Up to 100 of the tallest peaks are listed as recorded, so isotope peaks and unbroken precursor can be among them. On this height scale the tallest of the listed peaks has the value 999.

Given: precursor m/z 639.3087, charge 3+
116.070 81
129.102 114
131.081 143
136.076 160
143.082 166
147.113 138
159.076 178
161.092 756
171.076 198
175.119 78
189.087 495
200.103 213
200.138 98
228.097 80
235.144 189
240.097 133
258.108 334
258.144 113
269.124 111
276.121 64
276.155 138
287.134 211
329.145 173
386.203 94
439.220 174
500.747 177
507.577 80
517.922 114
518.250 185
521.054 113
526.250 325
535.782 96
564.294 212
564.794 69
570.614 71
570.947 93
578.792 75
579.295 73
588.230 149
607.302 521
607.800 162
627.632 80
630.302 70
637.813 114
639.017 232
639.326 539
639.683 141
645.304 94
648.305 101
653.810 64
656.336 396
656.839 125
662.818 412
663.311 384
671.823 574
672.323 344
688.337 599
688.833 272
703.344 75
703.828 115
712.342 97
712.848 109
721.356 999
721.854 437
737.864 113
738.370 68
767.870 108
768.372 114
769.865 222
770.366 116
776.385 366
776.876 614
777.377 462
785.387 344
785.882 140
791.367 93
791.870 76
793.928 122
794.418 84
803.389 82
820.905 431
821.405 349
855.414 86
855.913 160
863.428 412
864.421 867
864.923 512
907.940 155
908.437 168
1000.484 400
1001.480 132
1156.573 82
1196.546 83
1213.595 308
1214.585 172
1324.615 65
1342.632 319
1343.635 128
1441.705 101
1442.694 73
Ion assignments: 129.102: y1-H2O+ | 131.081: internal-SA-CO | 136.076: imm Y | 147.113: y1+ | 159.076: internal-SA | 161.092: a2+ | 171.076: b2-H2O+ | 189.087: b2+ | 200.103: internal-AQ | 258.108: b3-H2O+ | 258.144: y2-H2O+ | 269.124: internal-SAQ-H2O | 276.121: b3+ | 276.155: y2+ | 287.134: internal-SAQ | 329.145: b4-H2O+ | 386.203: internal-SAQV | 439.220: y3+ | 500.747: y8++ | 518.250: b11-H2O++ | 526.250: y4+ | 578.792: y10++ | 579.295: y10++ 13C | 607.302: y11++ | 607.800: y11++ 13C | 645.304: y5-H2O+ | 662.818: y12-H2O++ | 663.311: y5+ | 671.823: y12++ | 672.323: y12++ 13C | 712.848: y13-NH3++ | 721.356: y13++ | 721.854: y13++ 13C | 776.876: y14-NH3++ | 777.377: y14-NH3++ 13C | 785.387: y14++ | 785.882: y14++ 13C | 820.905: y15++ | 821.405: y15++ 13C | 855.414: y16-H2O++ | 855.913: y16-NH3++ | 863.428: y7+ | 864.421: y16++ | 864.923: y16++ 13C | 907.940: y17++ | 908.437: y17++ 13C | 1000.484: y8+ | 1001.480: y8+ 13C | 1156.573: y10+ | 1213.595: y11+ | 1342.632: y12+ | 1343.635: y12+ 13C | 1441.705: y13+
Call: TSSAQVEGGVHSLHSYEK, secure
Calculated mass: 1914.9072 Da | Share of listed intensity explained: 69% | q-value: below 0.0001 | Species: Homo sapiens | Precursor neutral mass: 1914.904 Da

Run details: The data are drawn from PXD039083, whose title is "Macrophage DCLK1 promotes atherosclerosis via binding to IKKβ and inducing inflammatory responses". The sample derives from Homo sapiens. The sample: strain: HEK293T; material: cell lysate immunoprecipitate; genotype: Flag-DCLK1 overexpression; extract: co-immunoprecipitation. Cleavage enzyme: trypsin. Fragmentation: HCD; instrument: Q Exactive Plus.